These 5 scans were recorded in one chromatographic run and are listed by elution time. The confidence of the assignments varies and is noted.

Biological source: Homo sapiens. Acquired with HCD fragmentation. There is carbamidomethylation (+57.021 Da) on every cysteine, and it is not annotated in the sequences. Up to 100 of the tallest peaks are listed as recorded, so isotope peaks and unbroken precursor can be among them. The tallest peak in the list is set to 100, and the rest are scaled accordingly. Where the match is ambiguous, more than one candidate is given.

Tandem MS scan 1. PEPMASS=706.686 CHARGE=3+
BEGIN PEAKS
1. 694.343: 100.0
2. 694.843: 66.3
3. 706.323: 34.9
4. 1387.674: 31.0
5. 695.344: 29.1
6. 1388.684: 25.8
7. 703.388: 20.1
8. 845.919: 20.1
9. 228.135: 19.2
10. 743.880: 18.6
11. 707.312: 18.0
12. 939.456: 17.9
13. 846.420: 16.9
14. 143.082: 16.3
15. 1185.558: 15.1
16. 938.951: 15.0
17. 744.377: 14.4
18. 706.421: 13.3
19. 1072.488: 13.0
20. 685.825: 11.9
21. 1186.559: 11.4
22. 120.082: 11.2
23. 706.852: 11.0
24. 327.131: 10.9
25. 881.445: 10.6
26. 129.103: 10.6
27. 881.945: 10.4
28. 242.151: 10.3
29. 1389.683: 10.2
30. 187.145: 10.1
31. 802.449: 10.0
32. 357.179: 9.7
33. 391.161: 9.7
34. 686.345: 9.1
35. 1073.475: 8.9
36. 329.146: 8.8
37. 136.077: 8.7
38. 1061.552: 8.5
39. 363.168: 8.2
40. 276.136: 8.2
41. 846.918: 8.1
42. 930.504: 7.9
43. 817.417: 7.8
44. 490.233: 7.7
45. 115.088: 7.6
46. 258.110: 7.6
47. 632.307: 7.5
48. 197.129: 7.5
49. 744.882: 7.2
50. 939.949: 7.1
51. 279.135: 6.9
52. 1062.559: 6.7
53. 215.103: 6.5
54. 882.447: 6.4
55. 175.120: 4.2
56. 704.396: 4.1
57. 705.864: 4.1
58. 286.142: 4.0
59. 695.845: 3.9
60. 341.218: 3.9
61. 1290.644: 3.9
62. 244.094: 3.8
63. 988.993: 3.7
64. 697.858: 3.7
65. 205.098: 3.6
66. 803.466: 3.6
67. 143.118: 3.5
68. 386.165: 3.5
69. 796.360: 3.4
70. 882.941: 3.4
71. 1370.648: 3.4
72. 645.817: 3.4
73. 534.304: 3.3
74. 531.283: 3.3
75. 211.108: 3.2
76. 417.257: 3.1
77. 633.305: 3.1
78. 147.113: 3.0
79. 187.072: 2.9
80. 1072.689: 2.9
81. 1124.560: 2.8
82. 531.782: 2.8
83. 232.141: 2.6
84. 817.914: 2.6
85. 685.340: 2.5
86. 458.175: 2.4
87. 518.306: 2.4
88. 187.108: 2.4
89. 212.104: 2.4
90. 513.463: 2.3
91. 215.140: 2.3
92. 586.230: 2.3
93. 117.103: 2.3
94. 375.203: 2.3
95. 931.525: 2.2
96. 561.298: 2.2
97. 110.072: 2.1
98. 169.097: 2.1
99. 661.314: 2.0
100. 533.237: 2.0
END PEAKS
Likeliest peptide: AAVDAGFVPNDMQVGQ(deam)TGKIV [firm]
Cleavages seen: 12 of 20
Peaks accounted for:
a2: 115.09
immonium F: 120.08
b2: 143.08
internal DA: 187.07
internal VD-CO: 187.11
internal VP: 197.13
internal GF: 205.10
internal PN: 212.10
internal VD: 215.10
internal QV: 228.14
b3: 242.15
internal DAG: 244.09
internal AGF: 276.14
b4: 357.18
internal AGFV: 375.20
internal DAGF: 391.16
y10++: 531.28
y10++ 13C: 531.78
internal PNDMQ: 586.23
b7: 632.31
b7 13C: 633.31
y12++: 645.82
y13-H2O++: 685.34
y13-NH3++: 685.83
y13++: 694.34
y13++ 13C: 694.84
y13++ 13C2: 695.34
y13++ 13C3: 695.85
y7: 703.39
y7 13C: 704.40
y14++: 743.88
y14++ 13C: 744.38
y14++ 13C2: 744.88
y8: 802.45
y15++: 817.42
y15++ 13C: 817.91
y16++: 845.92
y16++ 13C: 846.42
y16++ 13C2: 846.92
y17++: 881.45
y17++ 13C: 881.95
y17++ 13C2: 882.45
y9: 930.50
y18++: 938.95
y18++ 13C: 939.46
y18++ 13C2: 939.95
y10: 1061.55
y10 13C: 1062.56
y12: 1290.64
y13-NH3: 1370.65
y13: 1387.67
y13 13C: 1388.68
y13 13C2: 1389.68

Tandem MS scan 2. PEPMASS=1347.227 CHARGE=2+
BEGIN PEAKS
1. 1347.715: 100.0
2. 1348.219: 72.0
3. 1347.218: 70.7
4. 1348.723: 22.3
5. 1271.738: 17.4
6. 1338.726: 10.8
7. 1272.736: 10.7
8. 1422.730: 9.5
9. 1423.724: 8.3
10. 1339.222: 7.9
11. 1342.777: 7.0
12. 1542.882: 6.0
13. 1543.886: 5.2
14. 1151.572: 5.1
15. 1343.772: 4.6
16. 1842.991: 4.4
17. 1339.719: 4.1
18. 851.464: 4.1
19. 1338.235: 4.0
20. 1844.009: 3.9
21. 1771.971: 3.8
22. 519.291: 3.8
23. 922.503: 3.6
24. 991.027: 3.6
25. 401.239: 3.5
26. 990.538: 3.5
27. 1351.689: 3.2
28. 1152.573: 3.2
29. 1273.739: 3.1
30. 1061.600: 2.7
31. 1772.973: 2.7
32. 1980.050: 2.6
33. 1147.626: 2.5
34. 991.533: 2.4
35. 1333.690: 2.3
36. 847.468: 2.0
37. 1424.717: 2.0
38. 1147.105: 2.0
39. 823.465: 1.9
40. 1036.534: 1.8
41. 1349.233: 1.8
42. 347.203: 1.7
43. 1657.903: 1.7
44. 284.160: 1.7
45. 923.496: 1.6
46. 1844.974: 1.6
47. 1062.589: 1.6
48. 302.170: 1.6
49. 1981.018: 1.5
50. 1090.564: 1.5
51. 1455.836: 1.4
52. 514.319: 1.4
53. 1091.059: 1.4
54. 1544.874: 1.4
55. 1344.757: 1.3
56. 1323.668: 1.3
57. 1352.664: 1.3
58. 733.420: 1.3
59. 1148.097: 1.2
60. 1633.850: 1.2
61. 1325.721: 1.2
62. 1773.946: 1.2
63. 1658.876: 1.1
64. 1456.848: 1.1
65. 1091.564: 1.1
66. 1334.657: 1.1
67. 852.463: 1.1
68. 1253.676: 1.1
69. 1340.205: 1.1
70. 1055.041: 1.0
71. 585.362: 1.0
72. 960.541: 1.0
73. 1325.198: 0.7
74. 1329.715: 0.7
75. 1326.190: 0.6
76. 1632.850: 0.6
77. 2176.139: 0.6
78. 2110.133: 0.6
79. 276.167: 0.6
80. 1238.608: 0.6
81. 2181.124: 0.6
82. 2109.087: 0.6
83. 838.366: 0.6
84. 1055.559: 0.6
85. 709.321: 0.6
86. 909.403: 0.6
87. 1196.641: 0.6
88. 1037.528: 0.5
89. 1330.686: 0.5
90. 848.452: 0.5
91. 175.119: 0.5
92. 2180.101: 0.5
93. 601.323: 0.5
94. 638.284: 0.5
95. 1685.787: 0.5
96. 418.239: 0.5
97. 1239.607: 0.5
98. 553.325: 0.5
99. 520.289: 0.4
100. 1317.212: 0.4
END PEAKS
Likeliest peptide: STLVIAEHANDSLAPITLNTITAATR [firm]
Cleavages seen: 21 of 25
Peaks accounted for:
y1: 175.12
y2: 276.17
b3-H2O: 284.16
b3: 302.17
y3: 347.20
b4: 401.24
y4: 418.24
b5: 514.32
y5: 519.29
b6: 585.36
y7: 733.42
a8: 823.47
y8: 847.47
b8: 851.46
b8 13C: 852.46
b9: 922.50
y9: 960.54
y19++: 990.54
b10: 1036.53
y20++: 1055.04
y10: 1061.60
y21++: 1090.56
y21++ 13C: 1091.06
y21++ 13C2: 1091.56
y22++: 1147.11
b11: 1151.57
b11 13C: 1152.57
y23++: 1196.64
b12: 1238.61
b12 13C: 1239.61
y12: 1271.74
y12 13C: 1272.74
y12 13C2: 1273.74
y13-NH3: 1325.72
b13-H2O: 1333.69
b13-NH3: 1334.66
precursor-H2O++: 1338.24
precursor-NH3++: 1338.73
precursor-NH3++ 13C: 1339.22
precursor-NH3++ 13C2: 1339.72
y13: 1342.78
y13 13C: 1343.77
precursor++: 1347.22
precursor++ 13C: 1347.72
precursor++ 13C2: 1348.22
precursor++ 13C3: 1348.72
b13: 1351.69
b14: 1422.73
b14 13C: 1423.72
b14 13C2: 1424.72
y14: 1455.84
y14 13C: 1456.85
y15: 1542.88
y15 13C: 1543.89
b16: 1632.85
b16 13C: 1633.85
y16: 1657.90
y17: 1771.97
y17 13C: 1772.97
y18: 1842.99
y18 13C: 1844.01
y19: 1980.05
y20: 2109.09
y21: 2180.10

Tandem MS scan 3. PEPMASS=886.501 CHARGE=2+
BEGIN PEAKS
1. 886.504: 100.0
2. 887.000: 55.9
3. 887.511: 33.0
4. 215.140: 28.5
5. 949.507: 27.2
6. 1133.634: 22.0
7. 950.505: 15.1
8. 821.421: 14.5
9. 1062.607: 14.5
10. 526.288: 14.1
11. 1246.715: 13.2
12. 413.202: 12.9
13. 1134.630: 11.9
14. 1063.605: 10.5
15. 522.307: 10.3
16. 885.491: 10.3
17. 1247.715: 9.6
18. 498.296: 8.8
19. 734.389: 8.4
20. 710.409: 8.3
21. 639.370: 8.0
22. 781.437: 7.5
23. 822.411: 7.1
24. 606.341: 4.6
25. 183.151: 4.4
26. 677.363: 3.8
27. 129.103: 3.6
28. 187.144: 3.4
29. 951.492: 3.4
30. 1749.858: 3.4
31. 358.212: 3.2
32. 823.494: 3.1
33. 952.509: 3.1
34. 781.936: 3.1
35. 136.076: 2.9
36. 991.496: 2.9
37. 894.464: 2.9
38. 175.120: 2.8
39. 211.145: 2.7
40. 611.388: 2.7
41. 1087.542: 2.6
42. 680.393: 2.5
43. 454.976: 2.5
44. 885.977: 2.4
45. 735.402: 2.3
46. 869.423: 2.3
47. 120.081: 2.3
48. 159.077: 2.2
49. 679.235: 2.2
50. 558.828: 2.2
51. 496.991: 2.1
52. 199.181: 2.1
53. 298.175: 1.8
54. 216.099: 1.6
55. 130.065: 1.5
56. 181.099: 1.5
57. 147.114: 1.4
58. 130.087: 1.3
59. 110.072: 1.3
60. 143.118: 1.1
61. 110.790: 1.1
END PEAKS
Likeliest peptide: PISDIIAIKSPDTFVR [firm]
Cleavages seen: 11 of 15
Peaks accounted for:
immonium F: 120.08
y1: 175.12
a2: 183.15
b2: 211.15
b3: 298.18
b4: 413.20
a5: 498.30
y4: 522.31
b5: 526.29
b6: 639.37
y12++: 680.39
b7: 710.41
y6: 734.39
y14++: 781.44
y14++ 13C: 781.94
y7: 821.42
b8: 823.49
precursor++: 886.50
precursor++ 13C: 887.00
y8: 949.51
y8 13C: 950.51
y9: 1062.61
y9 13C: 1063.61
y10: 1133.63
y10 13C: 1134.63
y11: 1246.72
y11 13C: 1247.72

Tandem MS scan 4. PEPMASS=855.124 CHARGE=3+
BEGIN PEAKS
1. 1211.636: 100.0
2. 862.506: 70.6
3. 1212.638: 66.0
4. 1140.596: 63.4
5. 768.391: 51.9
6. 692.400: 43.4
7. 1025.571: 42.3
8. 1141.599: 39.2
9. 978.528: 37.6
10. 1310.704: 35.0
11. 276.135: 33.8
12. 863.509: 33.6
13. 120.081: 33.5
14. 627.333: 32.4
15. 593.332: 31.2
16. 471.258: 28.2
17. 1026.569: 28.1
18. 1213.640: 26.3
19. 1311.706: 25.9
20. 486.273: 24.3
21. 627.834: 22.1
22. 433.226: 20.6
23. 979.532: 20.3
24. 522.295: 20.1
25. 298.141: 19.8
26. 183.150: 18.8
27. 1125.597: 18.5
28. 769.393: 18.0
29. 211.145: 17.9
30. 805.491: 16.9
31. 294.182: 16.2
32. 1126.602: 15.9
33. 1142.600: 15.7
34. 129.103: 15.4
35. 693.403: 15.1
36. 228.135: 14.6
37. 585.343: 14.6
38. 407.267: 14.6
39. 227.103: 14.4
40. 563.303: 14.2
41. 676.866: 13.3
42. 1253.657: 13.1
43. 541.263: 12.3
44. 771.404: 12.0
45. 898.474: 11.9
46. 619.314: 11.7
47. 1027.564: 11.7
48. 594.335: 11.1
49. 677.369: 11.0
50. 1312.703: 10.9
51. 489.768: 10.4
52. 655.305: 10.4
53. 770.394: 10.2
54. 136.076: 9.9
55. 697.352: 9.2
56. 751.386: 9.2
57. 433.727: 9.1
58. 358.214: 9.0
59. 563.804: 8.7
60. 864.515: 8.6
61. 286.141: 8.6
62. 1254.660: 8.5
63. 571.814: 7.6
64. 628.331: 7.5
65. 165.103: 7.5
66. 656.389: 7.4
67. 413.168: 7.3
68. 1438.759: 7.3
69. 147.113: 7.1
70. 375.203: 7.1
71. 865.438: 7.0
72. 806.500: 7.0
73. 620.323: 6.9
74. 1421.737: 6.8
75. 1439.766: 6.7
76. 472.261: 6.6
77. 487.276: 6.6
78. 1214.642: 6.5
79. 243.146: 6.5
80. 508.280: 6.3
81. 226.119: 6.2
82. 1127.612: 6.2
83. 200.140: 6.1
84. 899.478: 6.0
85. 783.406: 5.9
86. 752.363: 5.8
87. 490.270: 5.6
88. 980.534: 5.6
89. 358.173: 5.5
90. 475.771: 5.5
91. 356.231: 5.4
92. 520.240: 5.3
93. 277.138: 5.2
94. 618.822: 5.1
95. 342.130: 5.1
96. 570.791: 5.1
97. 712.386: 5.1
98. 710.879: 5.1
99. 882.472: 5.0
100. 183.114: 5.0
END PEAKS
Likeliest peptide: INKDPEAPIFQVADYGIVADLFK [firm]
Cleavages seen: 20 of 22
Peaks accounted for:
immonium F: 120.08
y1-H2O: 129.10
immonium Y: 136.08
y1: 147.11
internal PI-CO: 183.15
a2: 200.14
internal PI: 211.15
internal PE: 227.10
b2: 228.14
internal NK: 243.15
internal FQ: 276.14
internal FQ 13C: 277.14
internal VAD: 286.14
y2: 294.18
internal PEA: 298.14
internal DPE: 342.13
b3: 356.23
internal NKD: 358.17
internal PIF: 358.21
internal FQV: 375.20
y3: 407.27
internal DPEA: 413.17
b8++: 433.23
b8++ 13C: 433.73
b4: 471.26
b4 13C: 472.26
internal PIFQ: 486.27
internal PIFQ 13C: 487.28
b9++: 489.77
b9++ 13C: 490.27
internal PEAPI: 508.28
y4: 522.30
b10++: 563.30
b10++ 13C: 563.80
internal PIFQV: 585.34
y5: 593.33
y5 13C: 594.34
b11-NH3++: 618.82
b11++: 627.33
b11++ 13C: 627.83
b11++ 13C2: 628.33
b12++: 676.87
b12++ 13C: 677.37
y6: 692.40
y6 13C: 693.40
b6: 697.35
y13-H2O++: 710.88
b13++: 712.39
b7: 768.39
b7 13C: 769.39
b7 13C2: 770.39
y7: 805.49
y7 13C: 806.50
y8: 862.51
y8 13C: 863.51
y8 13C2: 864.52
b8: 865.44
b9: 978.53
b9 13C: 979.53
b9 13C2: 980.53
y9: 1025.57
y9 13C: 1026.57
y9 13C2: 1027.56
b10: 1125.60
b10 13C: 1126.60
b10 13C2: 1127.61
y10: 1140.60
y10 13C: 1141.60
y10 13C2: 1142.60
y11: 1211.64
y11 13C: 1212.64
y11 13C2: 1213.64
y11 13C3: 1214.64
b11: 1253.66
b11 13C: 1254.66
y12: 1310.70
y12 13C: 1311.71
y12 13C2: 1312.70
y13-NH3: 1421.74
y13: 1438.76
y13 13C: 1439.77

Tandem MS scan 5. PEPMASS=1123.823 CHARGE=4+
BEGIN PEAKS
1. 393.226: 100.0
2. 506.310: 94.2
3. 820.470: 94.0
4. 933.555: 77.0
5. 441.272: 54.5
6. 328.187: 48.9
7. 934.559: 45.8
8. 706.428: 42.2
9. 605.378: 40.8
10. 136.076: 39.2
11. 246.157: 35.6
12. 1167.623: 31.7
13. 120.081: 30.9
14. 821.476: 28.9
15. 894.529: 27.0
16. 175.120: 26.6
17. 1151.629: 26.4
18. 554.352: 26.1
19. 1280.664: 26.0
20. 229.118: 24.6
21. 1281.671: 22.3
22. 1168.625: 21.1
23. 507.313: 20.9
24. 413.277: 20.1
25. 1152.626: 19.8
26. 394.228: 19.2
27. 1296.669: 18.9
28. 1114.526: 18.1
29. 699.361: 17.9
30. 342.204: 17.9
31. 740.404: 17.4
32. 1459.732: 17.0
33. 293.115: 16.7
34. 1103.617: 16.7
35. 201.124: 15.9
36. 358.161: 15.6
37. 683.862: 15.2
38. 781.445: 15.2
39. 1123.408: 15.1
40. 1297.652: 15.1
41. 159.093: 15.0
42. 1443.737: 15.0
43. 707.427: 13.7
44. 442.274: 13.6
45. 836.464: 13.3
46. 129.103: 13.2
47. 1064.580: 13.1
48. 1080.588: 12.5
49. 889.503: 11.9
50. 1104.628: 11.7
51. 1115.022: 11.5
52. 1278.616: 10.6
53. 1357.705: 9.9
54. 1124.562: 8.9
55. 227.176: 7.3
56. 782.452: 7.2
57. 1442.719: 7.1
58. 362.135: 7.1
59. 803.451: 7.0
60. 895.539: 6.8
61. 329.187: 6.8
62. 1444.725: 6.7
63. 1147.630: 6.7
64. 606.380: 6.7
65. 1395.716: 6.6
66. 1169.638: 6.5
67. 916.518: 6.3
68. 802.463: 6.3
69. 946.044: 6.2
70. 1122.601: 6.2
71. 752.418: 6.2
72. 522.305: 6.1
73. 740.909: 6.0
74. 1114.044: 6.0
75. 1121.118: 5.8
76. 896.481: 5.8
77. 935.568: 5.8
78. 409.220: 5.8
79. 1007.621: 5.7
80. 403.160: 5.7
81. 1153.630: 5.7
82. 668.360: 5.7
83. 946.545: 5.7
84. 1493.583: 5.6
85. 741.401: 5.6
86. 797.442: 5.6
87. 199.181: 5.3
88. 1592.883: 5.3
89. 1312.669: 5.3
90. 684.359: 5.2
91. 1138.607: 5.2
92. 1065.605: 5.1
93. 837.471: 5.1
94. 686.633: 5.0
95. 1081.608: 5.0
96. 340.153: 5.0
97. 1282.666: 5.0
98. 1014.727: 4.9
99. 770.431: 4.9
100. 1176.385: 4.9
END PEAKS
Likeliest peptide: (ac)-KVEEVELPVEKVDIIISEWMGYCLFYESMLNTVIFAR [tentative]; KVEEVELPVEK(ac)VDIIISEWMGYCLFYESMLNTVIFAR [speculative]; K(ac)VEEVELPVEKVDIIISEWMGYCLFYESMLNTVIFAR [speculative]
Peaks accounted for, taking the likeliest candidate:
immonium F: 120.08
immonium Y: 136.08
immonium W: 159.09
y1: 175.12
internal II-CO: 199.18
internal IS: 201.12
internal II: 227.18
internal VE: 229.12
y2: 246.16
internal YE: 293.12
internal VDI: 328.19
internal VDI 13C: 329.19
internal VEE-H2O: 340.15
internal VEL: 342.20
internal VEE: 358.16
y3: 393.23
y3 13C: 394.23
internal SEW: 403.16
internal VDII: 441.27
internal VDII 13C: 442.27
y4: 506.31
y4 13C: 507.31
y5: 605.38
y5 13C: 606.38
internal PVEKVD: 668.36
y6: 706.43
y6 13C: 707.43
y7-H2O: 802.46
y7-NH3: 803.45
y7: 820.47
y7 13C: 821.48
y8: 933.56
y8 13C: 934.56
y8 13C2: 935.57
y10: 1151.63
y10 13C: 1152.63
y10 13C2: 1153.63
y11: 1280.66
y11 13C: 1281.67
y11 13C2: 1282.67
y12: 1443.74